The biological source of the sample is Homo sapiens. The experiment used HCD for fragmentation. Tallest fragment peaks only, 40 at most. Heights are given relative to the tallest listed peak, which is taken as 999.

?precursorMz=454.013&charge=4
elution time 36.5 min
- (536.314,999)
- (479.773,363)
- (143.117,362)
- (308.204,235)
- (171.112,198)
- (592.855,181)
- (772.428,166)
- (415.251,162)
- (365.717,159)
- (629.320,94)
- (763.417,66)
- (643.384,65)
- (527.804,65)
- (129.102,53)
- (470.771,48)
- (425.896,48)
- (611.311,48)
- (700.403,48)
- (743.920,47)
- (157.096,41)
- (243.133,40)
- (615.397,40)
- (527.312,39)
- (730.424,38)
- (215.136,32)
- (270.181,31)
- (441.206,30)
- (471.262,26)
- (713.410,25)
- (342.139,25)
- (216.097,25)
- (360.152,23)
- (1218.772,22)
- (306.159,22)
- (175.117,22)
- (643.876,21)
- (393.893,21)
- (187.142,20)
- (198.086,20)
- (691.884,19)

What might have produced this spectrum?
AVVGSNTIIEVN[Deamidated]GKRVR (99%)

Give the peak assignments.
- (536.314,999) [y9++]
- (479.773,363) [y8++]
- (143.117,362) [a2]
- (308.204,235) [y5++]
- (171.112,198) [b2]
- (592.855,181) [y10++]
- (772.428,166) [y14++]
- (415.251,162) [y7++]
- (365.717,159) [y6++]
- (629.320,94) [b7]
- (763.417,66) [y14-H2O++]
- (643.384,65) [y11++]
- (527.804,65) [y9-NH3++]
- (129.102,53) [internal VG-CO]
- (470.771,48) [y8-H2O++]
- (425.896,48) [?]
- (611.311,48) [b7-H2O]
- (700.403,48) [y12++]
- (743.920,47) [y13++]
- (157.096,41) [internal VG]
- (243.133,40) [internal IE]
- (615.397,40) [y5]
- (527.312,39) [y9-H2O++]
- (730.424,38) [y6]
- (215.136,32) [internal TI]
- (270.181,31) [b3]
- (441.206,30) [?]
- (471.262,26) [y8-NH3++]
- (713.410,25) [y6-NH3]
- (342.139,25) [?]
- (216.097,25) [internal NT]
- (360.152,23) [?]
- (1218.772,22) [?]
- (306.159,22) [?]
- (175.117,22) [y1]
- (643.876,21) [?]
- (393.893,21) [?]
- (187.142,20) [internal TI-CO]
- (198.086,20) [internal NT-H2O]
- (691.884,19) [y12-NH3++]

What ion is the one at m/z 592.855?
The ion y10++ gives the peak at m/z 592.855; it corresponds to the last 10 residues (IIEVNGKRVR), charge 2+.

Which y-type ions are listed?
y1, y5, y6, y7, y8, y9, y10, y11, y12, y13 and y14.

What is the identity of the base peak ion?
The ion y9++ gives the peak at m/z 536.314; it corresponds to the last 9 residues (IEVNGKRVR), charge 2+.